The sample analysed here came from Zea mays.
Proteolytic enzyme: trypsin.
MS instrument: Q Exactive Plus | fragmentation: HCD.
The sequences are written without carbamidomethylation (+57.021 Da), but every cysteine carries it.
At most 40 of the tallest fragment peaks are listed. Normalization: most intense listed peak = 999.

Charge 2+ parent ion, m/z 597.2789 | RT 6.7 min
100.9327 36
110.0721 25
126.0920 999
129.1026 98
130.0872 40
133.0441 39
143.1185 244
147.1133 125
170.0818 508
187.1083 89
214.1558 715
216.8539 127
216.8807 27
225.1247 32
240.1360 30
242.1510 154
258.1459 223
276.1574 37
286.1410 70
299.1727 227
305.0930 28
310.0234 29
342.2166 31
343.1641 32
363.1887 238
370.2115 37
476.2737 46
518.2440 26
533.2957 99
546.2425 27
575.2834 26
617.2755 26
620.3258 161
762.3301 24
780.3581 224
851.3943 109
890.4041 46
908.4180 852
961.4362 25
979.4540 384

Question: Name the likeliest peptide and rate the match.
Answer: K[Malonyl]AGACSGLSEK, 99%

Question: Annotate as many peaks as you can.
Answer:
m/z 147.1133: y1
m/z 276.1574: y2
m/z 363.1887: y3
m/z 476.2737: y4
m/z 533.2957: y5
m/z 620.3258: y6
m/z 780.3581: y7
m/z 851.3943: y8
m/z 908.4180: y9
m/z 979.4540: y10
m/z 286.1410: b2
m/z 343.1641: b3
m/z 129.1026: y1-18
m/z 130.0872: y1-17
m/z 890.4041: y9-18
m/z 961.4362: y10-18
m/z 187.1083: a1
m/z 258.1459: a2
m/z 305.0930: int(CSG)
m/z 133.0441: imm. C(cam)

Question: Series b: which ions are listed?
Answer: b2 and b3.

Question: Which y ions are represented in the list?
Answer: y1, y2, y3, y4, y5, y6, y7, y8, y9 and y10.